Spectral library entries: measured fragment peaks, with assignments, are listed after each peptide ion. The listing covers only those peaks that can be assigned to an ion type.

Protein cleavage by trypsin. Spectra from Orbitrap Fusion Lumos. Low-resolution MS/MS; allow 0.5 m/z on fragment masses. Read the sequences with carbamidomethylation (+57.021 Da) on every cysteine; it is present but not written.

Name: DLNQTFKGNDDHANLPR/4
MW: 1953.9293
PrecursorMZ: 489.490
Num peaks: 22
201.1 484 a2
229.2 55 b2
272.3 42 y2
354.4 157 y6(2+)
385.4 53 y3
411.9 217 y7(2+)
495.9 130 y13(3+)
499.4 170 y4
538.3 162 y14(3+)
553.3 58 y5-17
554.9 377 y10(2+)
570.5 632 y5
571.4 112 y5 iso1
576.5 999 y15(3+)
614.1 101 y16(3+)
618.9 293 y11(2+)
684.5 161 b12-18(2+)
692.6 217 y12(2+)
707.5 83 y6
743.1 462 y13(2+)
822.6 36 y7
1108.6 120 y10
Certainty: 99%